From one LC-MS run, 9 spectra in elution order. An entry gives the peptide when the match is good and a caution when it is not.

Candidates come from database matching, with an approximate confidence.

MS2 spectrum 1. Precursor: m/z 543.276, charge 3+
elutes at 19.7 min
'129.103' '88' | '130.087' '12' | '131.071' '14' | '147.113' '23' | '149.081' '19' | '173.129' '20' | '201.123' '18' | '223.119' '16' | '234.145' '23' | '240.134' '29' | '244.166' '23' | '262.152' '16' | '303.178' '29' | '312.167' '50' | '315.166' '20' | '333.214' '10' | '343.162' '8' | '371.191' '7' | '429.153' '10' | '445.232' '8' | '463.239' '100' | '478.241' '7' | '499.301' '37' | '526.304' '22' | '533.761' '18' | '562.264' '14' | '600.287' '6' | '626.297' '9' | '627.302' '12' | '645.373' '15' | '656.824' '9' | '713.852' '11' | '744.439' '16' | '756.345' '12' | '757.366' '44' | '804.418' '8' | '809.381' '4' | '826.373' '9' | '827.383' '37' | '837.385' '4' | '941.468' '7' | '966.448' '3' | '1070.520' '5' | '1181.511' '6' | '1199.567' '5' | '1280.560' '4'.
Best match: ISNLEEHNKNDVSK selected as M+1
Chance of being right: 99%
Theoretical neutral mass: 1625.8009 Da; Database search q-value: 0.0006; Protein: Uncharacterized protein (PF3D7_1036900, A0A143ZYL5); Position in protein: 587-600; Species: Plasmodium falciparum
Ion assignments: 129.103 (y1-H2O) | 757.366 (y13++) | 147.113 (y1) | 234.145 (y2) | 173.129 (a2) | 315.166 (b3) | 201.123 (b2) | 130.087 (y1-NH3) | 713.852 (y12++) | 333.214 (y3) | 656.824 (y11++) | 804.418 (y7) | 600.287 (y10++) | 1199.567 (y10) | 1070.520 (y9)

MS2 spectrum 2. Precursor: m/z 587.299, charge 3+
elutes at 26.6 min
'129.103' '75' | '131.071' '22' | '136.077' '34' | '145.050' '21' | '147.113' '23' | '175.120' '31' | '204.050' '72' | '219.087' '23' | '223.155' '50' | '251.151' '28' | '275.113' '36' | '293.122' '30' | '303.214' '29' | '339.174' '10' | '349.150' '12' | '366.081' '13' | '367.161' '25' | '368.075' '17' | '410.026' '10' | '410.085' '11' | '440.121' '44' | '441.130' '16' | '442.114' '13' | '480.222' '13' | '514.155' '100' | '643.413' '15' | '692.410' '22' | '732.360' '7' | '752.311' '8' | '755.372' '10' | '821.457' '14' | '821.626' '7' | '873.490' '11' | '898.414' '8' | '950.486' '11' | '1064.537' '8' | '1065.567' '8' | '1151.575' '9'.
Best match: HINDKSNEELFEKR selected as M+1
Chance of being right: 99%
Theoretical neutral mass: 1757.8697 Da; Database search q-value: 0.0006; Protein: 26S proteasome regulatory subunit RPN6 (PF3D7_1402300, Q8IM66); Position in protein: 56-69; Species: Plasmodium falciparum
Ion assignments: 223.155 (a2) | 175.120 (y1) | 303.214 (y2) | 251.151 (b2) | 692.410 (y5) | 821.457 (y6) | 480.222 (b4) | 950.486 (y7) | 339.174 (b6-H2O++) | 1151.575 (y9) | 1064.537 (y8)

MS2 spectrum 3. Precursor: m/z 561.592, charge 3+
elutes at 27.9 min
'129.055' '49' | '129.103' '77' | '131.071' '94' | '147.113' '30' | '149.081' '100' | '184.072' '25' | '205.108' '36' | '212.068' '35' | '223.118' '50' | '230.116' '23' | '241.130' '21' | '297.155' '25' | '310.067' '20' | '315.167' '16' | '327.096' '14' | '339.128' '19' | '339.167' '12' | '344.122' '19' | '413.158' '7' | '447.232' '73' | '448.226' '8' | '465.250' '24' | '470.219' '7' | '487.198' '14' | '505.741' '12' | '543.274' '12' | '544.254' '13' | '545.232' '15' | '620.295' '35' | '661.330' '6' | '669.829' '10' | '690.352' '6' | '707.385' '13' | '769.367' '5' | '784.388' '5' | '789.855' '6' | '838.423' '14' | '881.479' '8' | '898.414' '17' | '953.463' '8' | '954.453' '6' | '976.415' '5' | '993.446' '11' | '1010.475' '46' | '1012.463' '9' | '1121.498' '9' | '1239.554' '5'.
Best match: NNDVTQGDMNKGFNK selected as M+1
Chance of being right: 99%
Theoretical neutral mass: 1680.7526 Da; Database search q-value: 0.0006; Protein: FoP domain-containing protein, putative (PF3D7_0519700, C0H4F1); Position in protein: 175-189; Species: Plasmodium falciparum
Ion assignments: 129.103 (y1-H2O) | 1010.475 (y9) | 620.295 (y11++) | 212.068 (b2-NH3) | 147.113 (y1) | 465.250 (y4) | 344.122 (b3) | 838.423 (y7) | 327.096 (b3-NH3) | 707.385 (y6) | 505.741 (y9++) | 993.446 (y9-NH3) | 669.829 (y12++) | 1121.498 (y10-NH3) | 690.352 (y6-NH3)

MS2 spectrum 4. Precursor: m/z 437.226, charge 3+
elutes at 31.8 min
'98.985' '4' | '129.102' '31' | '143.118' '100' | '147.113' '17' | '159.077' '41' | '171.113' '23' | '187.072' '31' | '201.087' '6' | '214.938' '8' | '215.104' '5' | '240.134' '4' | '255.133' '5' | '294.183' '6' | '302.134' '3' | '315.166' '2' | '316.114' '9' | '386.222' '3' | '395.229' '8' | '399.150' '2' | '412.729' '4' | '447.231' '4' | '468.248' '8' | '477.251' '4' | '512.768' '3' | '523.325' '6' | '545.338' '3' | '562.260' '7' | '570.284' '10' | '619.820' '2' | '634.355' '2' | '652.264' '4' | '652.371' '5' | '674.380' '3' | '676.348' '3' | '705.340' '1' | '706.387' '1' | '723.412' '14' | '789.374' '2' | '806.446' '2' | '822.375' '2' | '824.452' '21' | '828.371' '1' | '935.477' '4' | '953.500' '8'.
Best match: AVDAETAEKTFK
Chance of being right: 75%
Ion assignments: 143.118 (a2) | 159.077 (DA-CO internal) | 129.102 (y1-H2O) | 187.072 (DA internal) | 171.113 (b2) | 824.452 (y7) | 147.113 (y1) | 723.412 (y6) | 570.284 (y10++) | 316.114 (DAE internal) | 953.500 (y8) | 395.229 (y3) | 468.248 (y8-H2O++) | 201.087 (AE internal) | 294.183 (y2) | 523.325 (y4) | 652.371 (y5) | 215.104 (VD internal) | 477.251 (y8++) | 412.729 (y7++) | 935.477 (y8-H2O) | 512.768 (y9++) | 302.134 (AET internal) | 619.820 (y11++) | 634.355 (y5-H2O) | 806.446 (y7-H2O)

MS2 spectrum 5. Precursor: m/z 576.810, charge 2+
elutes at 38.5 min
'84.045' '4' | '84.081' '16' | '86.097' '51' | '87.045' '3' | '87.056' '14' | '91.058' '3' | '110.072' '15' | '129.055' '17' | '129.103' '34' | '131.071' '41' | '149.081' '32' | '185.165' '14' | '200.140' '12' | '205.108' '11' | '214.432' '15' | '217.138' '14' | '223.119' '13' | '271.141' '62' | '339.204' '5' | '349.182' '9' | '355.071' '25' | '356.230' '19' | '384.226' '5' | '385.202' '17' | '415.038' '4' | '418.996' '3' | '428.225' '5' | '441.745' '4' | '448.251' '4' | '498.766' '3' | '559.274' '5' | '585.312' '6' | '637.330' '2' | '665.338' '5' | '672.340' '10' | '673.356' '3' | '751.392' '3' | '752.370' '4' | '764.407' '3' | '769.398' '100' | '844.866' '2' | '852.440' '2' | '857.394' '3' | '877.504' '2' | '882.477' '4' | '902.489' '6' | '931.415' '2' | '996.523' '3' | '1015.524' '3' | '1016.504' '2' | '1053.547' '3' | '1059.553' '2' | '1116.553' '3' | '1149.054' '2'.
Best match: VGNLPSHVSSR
Chance of being right: 99%
Theoretical neutral mass: 1151.6047 Da; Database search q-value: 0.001; Protein: Serine/arginine-rich splicing factor 1 (PF3D7_0517300, Q8I3T5); Position in protein: 12-22; Species: Plasmodium falciparum; Cleavage: one end was not made by the enzyme
Ion assignments: 769.398 (y7) | 271.141 (b3) | 86.097 (immonium L/I) | 129.103 (a2) | 356.230 (a4) | 385.202 (y7++) | 110.072 (immonium H) | 87.056 (immonium N) | 672.340 (y6) | 349.182 (y3) | 585.312 (y5) | 384.226 (b4) | 448.251 (y4) | 441.745 (y8++) | 752.370 (y7-NH3) | 882.477 (y8) | 751.392 (y7-H2O) | 996.523 (y9) | 498.766 (y9++) | 1053.547 (y10)

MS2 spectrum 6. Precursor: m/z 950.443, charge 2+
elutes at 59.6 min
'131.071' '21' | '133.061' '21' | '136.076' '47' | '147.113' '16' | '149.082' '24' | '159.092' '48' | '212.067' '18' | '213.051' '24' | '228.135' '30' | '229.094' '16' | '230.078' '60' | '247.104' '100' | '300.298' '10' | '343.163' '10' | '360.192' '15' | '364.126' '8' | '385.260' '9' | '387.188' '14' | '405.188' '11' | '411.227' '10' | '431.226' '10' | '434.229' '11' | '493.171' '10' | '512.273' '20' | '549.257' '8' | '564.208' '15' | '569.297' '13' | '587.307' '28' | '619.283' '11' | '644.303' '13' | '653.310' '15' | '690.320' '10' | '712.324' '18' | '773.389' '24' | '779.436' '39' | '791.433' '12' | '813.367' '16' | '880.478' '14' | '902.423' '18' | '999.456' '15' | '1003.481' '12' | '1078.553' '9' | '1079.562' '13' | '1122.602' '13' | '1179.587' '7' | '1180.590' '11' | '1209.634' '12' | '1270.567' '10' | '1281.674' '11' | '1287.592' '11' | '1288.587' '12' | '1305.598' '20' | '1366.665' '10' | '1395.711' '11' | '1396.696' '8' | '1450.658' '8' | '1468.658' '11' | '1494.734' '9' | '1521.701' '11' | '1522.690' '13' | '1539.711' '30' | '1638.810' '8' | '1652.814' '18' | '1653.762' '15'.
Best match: KEESIWETSNTYAINN selected as M+1
Chance of being right: 99%
Theoretical neutral mass: 1897.8694 Da; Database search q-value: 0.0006; Protein: ethanolamine-phosphate cytidylyltransferase (PF3D7_1347700, Q8IDM2); Position in protein: 558-573; Species: Plasmodium falciparum
Ion assignments: 247.104 (y2) | 230.078 (y2-NH3) | 159.092 (immonium W) | 136.076 (immonium Y) | 228.135 (IN internal) | 1539.711 (b13) | 587.307 (b5) | 773.389 (b6) | 133.061 (y1) | 1305.598 (b11) | 902.423 (b7) | 229.094 (y2-H2O) | 360.192 (y3) | 653.310 (b11++) | 387.188 (b3) | 1522.690 (b13-NH3) | 569.297 (b5-H2O) | 644.303 (b11-H2O++) | 1003.481 (b8) | 1288.587 (b11-NH3) | 1287.592 (b11-H2O) | 1521.701 (b13-H2O) | 1468.658 (b12) | 431.226 (y4) | 343.163 (y3-NH3) | 1450.658 (b12-H2O)

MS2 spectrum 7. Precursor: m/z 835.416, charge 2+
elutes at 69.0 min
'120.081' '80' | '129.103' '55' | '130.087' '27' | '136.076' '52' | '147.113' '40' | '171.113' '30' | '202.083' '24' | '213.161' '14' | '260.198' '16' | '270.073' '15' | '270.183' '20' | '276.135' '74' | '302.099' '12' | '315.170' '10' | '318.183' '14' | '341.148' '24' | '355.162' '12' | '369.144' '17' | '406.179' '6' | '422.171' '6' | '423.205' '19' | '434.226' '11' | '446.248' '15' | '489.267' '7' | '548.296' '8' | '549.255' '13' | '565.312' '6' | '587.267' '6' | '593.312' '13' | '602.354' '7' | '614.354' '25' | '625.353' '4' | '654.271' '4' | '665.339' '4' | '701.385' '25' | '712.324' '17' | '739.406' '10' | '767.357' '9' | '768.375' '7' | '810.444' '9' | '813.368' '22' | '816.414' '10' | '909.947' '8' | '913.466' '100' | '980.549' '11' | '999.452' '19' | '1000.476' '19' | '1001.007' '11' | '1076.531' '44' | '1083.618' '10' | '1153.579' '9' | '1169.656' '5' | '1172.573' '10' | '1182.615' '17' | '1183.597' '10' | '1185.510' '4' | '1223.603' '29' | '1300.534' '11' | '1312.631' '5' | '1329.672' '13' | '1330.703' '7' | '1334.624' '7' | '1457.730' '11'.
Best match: AVFQFYPDSPEQIK selected as M+1
Chance of being right: 99%
Theoretical neutral mass: 1667.8195 Da; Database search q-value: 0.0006; Protein: 18S rRNA (Guanine-N(7))-methyltransferase, putative (PF3D7_0522300, C0H4F7); Position in protein: 156-169; Species: Plasmodium falciparum
Ion assignments: 913.466 (y8) | 120.081 (immonium F) | 276.135 (FQ internal) | 129.103 (y1-H2O) | 136.076 (immonium Y) | 1076.531 (y9) | 147.113 (y1) | 171.113 (b2) | 1223.603 (y10) | 130.087 (y1-NH3) | 701.385 (y6) | 614.354 (y5) | 423.205 (FQF internal) | 260.198 (y2) | 318.183 (b3) | 593.312 (b5) | 355.162 (PEQ internal) | 816.414 (y7) | 1334.624 (y11-NH3) | 565.312 (a5)

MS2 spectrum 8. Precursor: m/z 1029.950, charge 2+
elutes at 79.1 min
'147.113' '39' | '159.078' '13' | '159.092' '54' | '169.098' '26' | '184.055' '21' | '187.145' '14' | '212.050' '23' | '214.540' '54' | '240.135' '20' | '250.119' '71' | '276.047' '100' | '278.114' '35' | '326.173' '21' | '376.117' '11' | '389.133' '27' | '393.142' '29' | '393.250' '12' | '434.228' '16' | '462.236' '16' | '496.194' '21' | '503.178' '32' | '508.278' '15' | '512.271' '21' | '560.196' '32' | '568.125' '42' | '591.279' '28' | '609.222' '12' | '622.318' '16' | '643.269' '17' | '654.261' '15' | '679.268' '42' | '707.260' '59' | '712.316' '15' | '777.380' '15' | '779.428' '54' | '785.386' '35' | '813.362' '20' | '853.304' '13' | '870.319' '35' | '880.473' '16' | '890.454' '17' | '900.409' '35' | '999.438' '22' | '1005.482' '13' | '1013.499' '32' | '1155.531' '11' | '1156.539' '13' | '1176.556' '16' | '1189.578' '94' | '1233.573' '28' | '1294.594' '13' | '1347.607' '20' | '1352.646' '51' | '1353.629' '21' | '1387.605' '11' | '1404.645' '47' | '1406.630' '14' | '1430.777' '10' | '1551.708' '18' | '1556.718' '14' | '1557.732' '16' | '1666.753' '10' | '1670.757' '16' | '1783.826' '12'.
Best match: NYDNFGNGYLDYNDFVK selected as M+1
Chance of being right: 99%
Theoretical neutral mass: 2056.8803 Da; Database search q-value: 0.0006; Protein: Serine/threonine-protein phosphatase (PF3D7_1423300, Q8ILL9); Position in protein: 789-805; Species: Plasmodium falciparum
Ion assignments: 250.119 (a2) | 1404.645 (y12) | 147.113 (y1) | 900.409 (y7) | 785.386 (y6) | 278.114 (b2) | 1013.499 (y8) | 393.142 (b3) | 1233.573 (y10) | 1347.607 (y11) | 1551.708 (y13) | 1176.556 (y9) | 622.318 (y5) | 508.278 (y4) | 654.261 (b5) | 393.250 (y3) | 1387.605 (y12-NH3) | 376.117 (b3-NH3)

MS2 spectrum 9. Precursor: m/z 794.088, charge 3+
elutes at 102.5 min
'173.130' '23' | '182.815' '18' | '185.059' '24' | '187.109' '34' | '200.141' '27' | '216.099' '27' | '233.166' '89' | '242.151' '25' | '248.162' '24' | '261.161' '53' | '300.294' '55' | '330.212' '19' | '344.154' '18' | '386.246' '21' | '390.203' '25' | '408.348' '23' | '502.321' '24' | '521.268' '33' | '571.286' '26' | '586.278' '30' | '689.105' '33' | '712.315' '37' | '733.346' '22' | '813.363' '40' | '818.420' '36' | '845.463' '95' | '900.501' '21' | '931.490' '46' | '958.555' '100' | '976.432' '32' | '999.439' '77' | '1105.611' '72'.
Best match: IFEQSVNITNQFIEDVEILK selected as M+1
Chance of being right: 90%
Theoretical neutral mass: 2378.2369 Da; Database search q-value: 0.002
Ion assignments: 958.555 (y8) | 845.463 (y7) | 233.166 (a2) | 1105.611 (y9) | 261.161 (b2) | 931.490 (b8) | 818.420 (b7) | 187.109 (SV internal) | 216.099 (QS internal) | 390.203 (b3) | 502.321 (y4)

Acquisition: The sample under study is from Plasmodium falciparum 3D7. Sample conditions: strain: 3D7. Proteins were digested with trypsin. Peptides were fragmented with HCD and the spectra were recorded on Q Exactive HF-X.